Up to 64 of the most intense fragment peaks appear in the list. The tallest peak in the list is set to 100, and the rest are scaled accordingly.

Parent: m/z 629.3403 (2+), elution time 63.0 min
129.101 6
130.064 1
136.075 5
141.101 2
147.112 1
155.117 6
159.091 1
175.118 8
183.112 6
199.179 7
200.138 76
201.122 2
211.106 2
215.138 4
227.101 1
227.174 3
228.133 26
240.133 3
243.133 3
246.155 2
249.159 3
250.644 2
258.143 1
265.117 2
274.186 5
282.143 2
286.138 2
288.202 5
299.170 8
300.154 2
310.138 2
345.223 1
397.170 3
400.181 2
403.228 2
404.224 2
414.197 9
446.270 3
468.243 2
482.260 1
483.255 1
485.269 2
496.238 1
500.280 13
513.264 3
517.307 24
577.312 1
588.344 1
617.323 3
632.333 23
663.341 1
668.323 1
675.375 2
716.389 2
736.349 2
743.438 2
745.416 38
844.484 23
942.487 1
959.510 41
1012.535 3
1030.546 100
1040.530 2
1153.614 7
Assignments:
175.12 y1
246.16 y2
345.22 y3
446.27 y4
517.31 y5
632.33 y6
745.42 y7
844.48 y8
959.51 y9
1030.55 y10
228.13 b2
299.17 b3
414.20 b4
513.26 b5
1012.54 b10
500.28 y5-17
942.49 y9-17
211.11 b2-17
282.14 b3-17
397.17 b4-17
496.24 b5-17
200.14 a2
485.27 a5
183.11 internal TV-18
201.12 internal TV
286.14 internal ADV
300.15 internal IAD
Leading candidate: NIADVLDATVAR [99%]
Formula: C53H92N16O19 | Calculated monoisotopic mass: 1256.6725 Da | Error: -5.1 ppm | Explained intensity: 82% | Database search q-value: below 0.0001 | Order taken from the database: N1-I2

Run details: Proteins were cut into peptides with trypsin. Spectra from Orbitrap Fusion Lumos, fragmentation method HCD.